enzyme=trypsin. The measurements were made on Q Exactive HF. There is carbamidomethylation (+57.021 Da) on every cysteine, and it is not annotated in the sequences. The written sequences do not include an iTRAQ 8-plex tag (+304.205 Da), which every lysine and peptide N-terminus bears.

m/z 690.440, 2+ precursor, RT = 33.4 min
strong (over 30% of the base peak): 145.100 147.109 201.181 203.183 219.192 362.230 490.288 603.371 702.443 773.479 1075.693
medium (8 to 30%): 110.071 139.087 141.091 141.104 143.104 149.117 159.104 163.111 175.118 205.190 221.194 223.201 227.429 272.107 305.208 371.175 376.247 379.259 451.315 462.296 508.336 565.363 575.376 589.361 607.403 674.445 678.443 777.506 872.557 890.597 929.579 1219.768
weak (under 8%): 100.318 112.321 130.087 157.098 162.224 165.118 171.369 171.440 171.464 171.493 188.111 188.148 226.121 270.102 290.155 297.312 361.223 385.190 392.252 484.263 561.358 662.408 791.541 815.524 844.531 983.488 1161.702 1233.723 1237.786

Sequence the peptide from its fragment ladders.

The precursor appears at m/z 690.440 with charge 2+; its neutral mass is 1378.865 Da.

y-ion series, C-terminus onward, starting at 19.018 (water plus a proton):
y1 451.315: +432.297 = K(+304.21)
y2 508.336: +57.021 = G
y3 607.403: +99.067 = V
y4 678.443: +71.040 = A
y5 777.506: +99.063 = V
y6 890.597: +113.091 = L/I
From the last y ion to the whole peptide (MH+): 489.28 = maybe A + N, or G + Q, after taking off the terminal +304.21; order not shown

b ions read from the N-terminal end; the starting point is a proton (1.007):
b1 362.230: +361.223 = G with the terminal +304.21
b2 490.288: +128.058 = Q
b3 603.371: +113.083 = L/I
b4 702.443: +99.072 = V
b5 773.479: +71.036 = A
b6 872.557: +99.078 = V
b7 929.579: +57.022 = G
What remains between the final b ion and the whole peptide (MH+, less water)? 432.28 = K(+304.21)

Matched peptide: GQLVAVGK. Calculated mass: 1378.876 Da. The steps do not tell L from I, so the letters chosen there are not shown by the ladders.

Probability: 0.99
Labelled peaks: 451.315 -> y(1), 508.336 -> y(2), 607.403 -> y(3), 678.443 -> y(4), 777.506 -> y(5), 890.597 -> y(6), 362.230 -> b(1), 490.288 -> b(2), 603.371 -> b(3), 702.443 -> b(4), 773.479 -> b(5), 872.557 -> b(6), 929.579 -> b(7), 462.296 -> a(2), 575.376 -> a(3), 674.445 -> a(4), 157.098 -> internal VG, 305.208 -> tag ion